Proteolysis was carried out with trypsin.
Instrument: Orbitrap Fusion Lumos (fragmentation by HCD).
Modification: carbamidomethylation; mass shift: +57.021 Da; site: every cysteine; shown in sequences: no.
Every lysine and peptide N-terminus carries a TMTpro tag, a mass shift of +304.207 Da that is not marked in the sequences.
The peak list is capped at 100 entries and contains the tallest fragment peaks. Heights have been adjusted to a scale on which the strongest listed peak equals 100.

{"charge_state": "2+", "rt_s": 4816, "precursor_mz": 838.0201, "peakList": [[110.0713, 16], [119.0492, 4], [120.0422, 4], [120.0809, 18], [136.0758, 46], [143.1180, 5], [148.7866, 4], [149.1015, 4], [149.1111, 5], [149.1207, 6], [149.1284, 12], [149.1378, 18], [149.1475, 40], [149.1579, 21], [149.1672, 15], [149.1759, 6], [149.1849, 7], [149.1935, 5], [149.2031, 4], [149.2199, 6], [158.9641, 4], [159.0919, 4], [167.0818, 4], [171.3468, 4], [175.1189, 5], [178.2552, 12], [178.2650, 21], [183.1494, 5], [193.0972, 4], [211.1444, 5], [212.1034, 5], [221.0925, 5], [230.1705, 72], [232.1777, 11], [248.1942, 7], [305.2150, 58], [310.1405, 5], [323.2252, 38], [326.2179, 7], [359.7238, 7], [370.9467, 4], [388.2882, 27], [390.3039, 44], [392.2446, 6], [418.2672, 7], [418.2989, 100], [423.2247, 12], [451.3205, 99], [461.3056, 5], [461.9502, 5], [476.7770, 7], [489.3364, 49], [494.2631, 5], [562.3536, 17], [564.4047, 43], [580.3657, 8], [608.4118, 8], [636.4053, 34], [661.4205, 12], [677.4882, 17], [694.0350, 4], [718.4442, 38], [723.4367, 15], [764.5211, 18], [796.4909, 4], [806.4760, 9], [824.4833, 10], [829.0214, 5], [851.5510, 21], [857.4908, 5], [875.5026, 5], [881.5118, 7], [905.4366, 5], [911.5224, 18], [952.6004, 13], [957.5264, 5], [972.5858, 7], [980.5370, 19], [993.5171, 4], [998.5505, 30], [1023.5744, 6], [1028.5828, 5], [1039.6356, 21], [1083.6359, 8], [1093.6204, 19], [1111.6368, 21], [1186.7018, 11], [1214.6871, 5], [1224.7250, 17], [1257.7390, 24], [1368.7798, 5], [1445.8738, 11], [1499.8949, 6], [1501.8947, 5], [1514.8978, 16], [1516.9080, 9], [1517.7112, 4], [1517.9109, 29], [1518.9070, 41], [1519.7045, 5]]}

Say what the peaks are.
y1 (451.32), y2 (564.40), y3 (677.49), y4 (764.52), y5 (851.55), y6 (952.60), y7 (1039.64), y8 (1186.70), y9 (1257.74), b1 (418.30), b2 (489.34), b3 (636.41), b4 (723.44), b5 (824.48), b6 (911.52), b7 (998.55), b8 (1111.64), b9 (1224.73), b5-H2O (806.48), b7-H2O (980.54), b8-H2O (1093.62), a1 (390.30), a3 (608.41), a5 (796.49), a8 (1083.64), p-H2O^2+ (829.02), F immonium (120.08), tag ion (305.22)

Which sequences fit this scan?
1. IAFSTSSLLK: 0.99

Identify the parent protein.
Acyl-coenzyme A thioesterase 9, mitochondrial (Acot9, Q9R0X4), residues 241 to 250; it is shared, with other genes numbering 1.

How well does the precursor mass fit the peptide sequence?
The m/z calculates to 838.0179, so the error is +2.6 ppm.

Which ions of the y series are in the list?
y1, y2, y3, y4, y5, y6, y7, y8 and y9.

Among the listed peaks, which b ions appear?
b1, b2, b3, b4, b5, b6, b7, b8 and b9.